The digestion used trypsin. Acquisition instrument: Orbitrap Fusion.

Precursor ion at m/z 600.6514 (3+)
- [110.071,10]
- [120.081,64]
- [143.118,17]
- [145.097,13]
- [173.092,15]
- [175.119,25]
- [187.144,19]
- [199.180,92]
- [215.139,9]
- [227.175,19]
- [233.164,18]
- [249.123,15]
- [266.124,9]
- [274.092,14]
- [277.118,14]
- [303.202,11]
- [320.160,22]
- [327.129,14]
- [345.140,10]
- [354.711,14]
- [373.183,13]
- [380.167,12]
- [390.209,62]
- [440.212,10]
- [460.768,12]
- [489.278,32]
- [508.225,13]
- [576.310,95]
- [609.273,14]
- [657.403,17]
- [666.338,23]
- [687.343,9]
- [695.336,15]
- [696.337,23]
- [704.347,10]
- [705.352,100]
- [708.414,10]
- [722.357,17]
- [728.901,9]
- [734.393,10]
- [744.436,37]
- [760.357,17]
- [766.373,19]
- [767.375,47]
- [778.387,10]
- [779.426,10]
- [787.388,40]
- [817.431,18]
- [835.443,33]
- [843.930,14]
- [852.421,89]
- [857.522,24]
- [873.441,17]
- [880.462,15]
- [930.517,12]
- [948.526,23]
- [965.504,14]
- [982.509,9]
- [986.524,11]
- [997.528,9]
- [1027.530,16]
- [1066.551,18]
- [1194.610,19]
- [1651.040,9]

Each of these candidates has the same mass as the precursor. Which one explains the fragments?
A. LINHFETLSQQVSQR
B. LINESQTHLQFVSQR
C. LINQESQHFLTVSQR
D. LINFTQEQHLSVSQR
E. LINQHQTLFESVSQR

Option E, LINQHQTLFESVSQR.

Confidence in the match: firm, 99%
Marked peaks: 110.071 H immonium; 120.081 F immonium; 175.119 y1; 187.144 int TL-CO; 199.180 a2; 215.139 int TL; 227.175 b2; 249.123 int FE-CO; 266.124 int QH; 277.118 int FE; 373.183 y3-NH3; 380.167 int NQH; 390.209 y3; 489.278 y4; 508.225 int NQHQ; 576.310 y5; 666.338 y11++; 687.343 y6-H2O; 705.352 y6; 734.393 b6; 778.387 y13-H2O++; 787.388 y13++; 817.431 b7-H2O; 835.443 b7; 843.930 y14++; 852.421 y7; 930.517 b8-H2O; 948.526 b8; 965.504 y8; 1066.551 y9; 1194.610 y10